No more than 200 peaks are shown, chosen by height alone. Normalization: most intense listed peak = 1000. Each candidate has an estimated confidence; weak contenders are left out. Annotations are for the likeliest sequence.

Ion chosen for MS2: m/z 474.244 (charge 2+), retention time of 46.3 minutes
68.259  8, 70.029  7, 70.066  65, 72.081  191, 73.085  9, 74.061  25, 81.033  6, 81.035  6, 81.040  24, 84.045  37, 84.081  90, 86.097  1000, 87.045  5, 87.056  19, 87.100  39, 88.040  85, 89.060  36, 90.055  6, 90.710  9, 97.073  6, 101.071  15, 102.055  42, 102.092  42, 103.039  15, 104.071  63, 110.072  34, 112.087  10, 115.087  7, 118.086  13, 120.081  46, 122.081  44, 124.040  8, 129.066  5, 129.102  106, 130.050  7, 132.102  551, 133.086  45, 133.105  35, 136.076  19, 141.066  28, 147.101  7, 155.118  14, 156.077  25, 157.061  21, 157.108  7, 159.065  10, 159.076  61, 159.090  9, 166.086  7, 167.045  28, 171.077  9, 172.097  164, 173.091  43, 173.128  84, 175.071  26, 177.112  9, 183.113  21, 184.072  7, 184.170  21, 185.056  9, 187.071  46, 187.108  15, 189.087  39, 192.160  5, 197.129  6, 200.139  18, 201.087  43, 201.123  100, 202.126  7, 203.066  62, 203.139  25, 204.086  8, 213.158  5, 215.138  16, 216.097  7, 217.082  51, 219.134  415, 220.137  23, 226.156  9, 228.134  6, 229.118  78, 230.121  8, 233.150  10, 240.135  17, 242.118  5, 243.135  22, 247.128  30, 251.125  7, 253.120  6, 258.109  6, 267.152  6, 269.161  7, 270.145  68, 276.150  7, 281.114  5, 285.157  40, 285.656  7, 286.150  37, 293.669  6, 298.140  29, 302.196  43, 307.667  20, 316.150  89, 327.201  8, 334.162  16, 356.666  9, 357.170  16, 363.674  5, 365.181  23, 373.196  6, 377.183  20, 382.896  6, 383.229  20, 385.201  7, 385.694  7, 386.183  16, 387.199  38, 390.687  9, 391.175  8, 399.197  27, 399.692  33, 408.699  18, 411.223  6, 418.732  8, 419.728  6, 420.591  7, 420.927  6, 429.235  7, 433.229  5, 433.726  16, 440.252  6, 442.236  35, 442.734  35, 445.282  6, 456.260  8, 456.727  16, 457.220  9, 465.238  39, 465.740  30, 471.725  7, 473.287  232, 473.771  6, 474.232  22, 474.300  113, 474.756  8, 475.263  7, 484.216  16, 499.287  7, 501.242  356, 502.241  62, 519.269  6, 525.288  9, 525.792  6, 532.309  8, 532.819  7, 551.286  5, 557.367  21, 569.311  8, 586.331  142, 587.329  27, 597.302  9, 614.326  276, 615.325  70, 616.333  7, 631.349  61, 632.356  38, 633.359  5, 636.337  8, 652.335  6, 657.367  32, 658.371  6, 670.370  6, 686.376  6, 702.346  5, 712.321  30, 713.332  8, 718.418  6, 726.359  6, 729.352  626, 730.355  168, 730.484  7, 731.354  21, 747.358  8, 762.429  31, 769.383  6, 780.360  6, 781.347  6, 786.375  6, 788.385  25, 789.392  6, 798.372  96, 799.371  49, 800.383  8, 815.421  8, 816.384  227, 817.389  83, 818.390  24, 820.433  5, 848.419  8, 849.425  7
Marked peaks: [(132.102, "y1 +L"), (219.134, "y2 +S"), (334.162, "y3 +D"), (286.150, "b2 +RE"), (387.199, "b3 +T"), (501.242, "b4 +N"), (251.125, "b4++"), (614.326, "b5 +L"), (307.667, "b5++"), (729.352, "b6 +D"), (365.181, "b6++"), (816.384, "b7 +S"), (408.699, "b7++"), (201.123, "y2-H2O"), (316.150, "y3-H2O"), (429.235, "y4-H2O"), (484.216, "b4-NH3"), (242.118, "b4-H2O++"), (597.302, "b5-NH3"), (712.321, "b6-NH3"), (356.666, "b6-NH3++"), (798.372, "b7-H2O"), (399.692, "b7-H2O++"), (586.331, "a5"), (788.385, "a7"), (465.238, "p-H2O++"), (175.071, "int(DS-CO)"), (185.056, "int(DS-H2O)"), (200.139, "int(NL-CO)"), (203.066, "int(DS)"), (216.097, "int(TN)"), (228.134, "int(NL)"), (229.118, "int(LD)"), (74.061, "T immonium"), (84.045, "E-H2O immonium"), (86.097, "L/I immonium"), (87.056, "N immonium"), (88.040, "D immonium"), (102.055, "E immonium"), (112.087, "R-NH3 immonium"), (87.100, "L/I immonium 13C"), (133.105, "y1 13C"), (202.126, "y2-H2O 13C"), (220.137, "y2 13C"), (230.121, "int(LD) 13C"), (465.740, "p-H2O++ 13C"), (502.241, "b4 13C"), (587.329, "a5 13C"), (615.325, "b5 13C"), (616.333, "b5 13C2"), (730.355, "b6 13C"), (731.354, "b6 13C2"), (789.392, "a7 13C"), (799.371, "b7-H2O 13C"), (817.389, "b7 13C"), (818.390, "b7 13C2")]
Assignment: RETNLDSL
Confidence in the match: very strong, 99%
Next best: n/a
PTMs: none; Intensity explained: 62%; Bonds covered: 6 of 7; From protein: Vimentin (VIM, P08670); Location: 424-431; Protein's organism: Homo sapiens; Measured neutral mass: 946.473 Da; Stretches of unproven order: R1-E2

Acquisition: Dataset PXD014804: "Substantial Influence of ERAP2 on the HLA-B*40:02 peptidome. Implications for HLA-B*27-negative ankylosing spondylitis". The sample under study is from Homo sapiens. Sample details: strain: HMy2.C1R transfected with HLA-B*40:02; material: B lymphoblastoid cells; extract: HLA class I-bound peptides (W6/32 immunoaffinity, acid elution). Enzyme: none (no digestion step). Mass spectrometer Q Exactive, fragmentation HCD.